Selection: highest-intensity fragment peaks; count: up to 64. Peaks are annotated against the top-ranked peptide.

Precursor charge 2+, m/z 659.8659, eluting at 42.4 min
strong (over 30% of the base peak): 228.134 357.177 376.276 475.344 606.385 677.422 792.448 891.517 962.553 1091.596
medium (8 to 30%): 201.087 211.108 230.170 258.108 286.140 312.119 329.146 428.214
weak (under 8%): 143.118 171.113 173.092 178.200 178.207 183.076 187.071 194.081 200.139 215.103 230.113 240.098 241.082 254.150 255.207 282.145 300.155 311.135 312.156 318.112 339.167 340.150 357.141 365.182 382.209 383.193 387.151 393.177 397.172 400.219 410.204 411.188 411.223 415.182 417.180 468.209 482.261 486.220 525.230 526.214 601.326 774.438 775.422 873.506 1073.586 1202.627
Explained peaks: {"376.28": "y1+", "475.34": "y2+", "606.39": "y3+", "677.42": "y4+", "792.45": "y5+", "891.52": "y6+", "962.55": "y7+", "1091.60": "y8+", "228.13": "b2+", "357.18": "b3+", "428.21": "b4+", "774.44": "y5-H2O+", "775.42": "y5-NH3+", "873.51": "y6-H2O+", "1073.59": "y8-H2O+", "1202.63": "y9-NH3+", "601.33": "y9-H2O++", "211.11": "b2-NH3+", "339.17": "b3-H2O+", "340.15": "b3-NH3+", "410.20": "b4-H2O+", "411.19": "b4-NH3+", "200.14": "a2+", "400.22": "a4+", "143.12": "int. AV-CO", "171.11": "int. AV", "173.09": "int. EA-CO", "183.08": "int. EA-H2O", "187.07": "int. DA", "201.09": "int. EA", "215.10": "int. VD", "230.11": "int. QE-CO", "240.10": "int. QE-H2O", "258.11": "int. QE", "282.15": "int. EAV-H2O", "286.14": "int. AVD", "300.16": "int. EAV", "311.14": "int. QEA-H2O", "318.11": "int. DAM", "329.15": "int. QEA", "415.18": "int. EAVD", "417.18": "int. VDAM", "230.17": "whole tag"}
Best hit: VQEAVDAMVK[TMT6plex], 99%
Chemical formula: C54[13C]4H100N13[15N]O18S; Share of listed intensity explained: 91%; Cleavages seen: 8 of 9; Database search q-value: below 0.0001; From protein: Protein FAM136A (Fam136a, Q9CR98); Protein positions: 9-18; Species: Mus musculus; Stretches of unproven order: V1-Q2

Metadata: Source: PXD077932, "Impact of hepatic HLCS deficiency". The sample derives from Mus musculus. Sample conditions: run type: fraction series; material: liver; genotype: Hlcs floxed; time: 24 h fasted; tmt mix: eGFP-injected control and iCre-injected Hlcs liver knockout; fraction: 22. For digestion, trypsin was used. How were the spectra acquired? On Orbitrap Fusion Lumos, using HCD.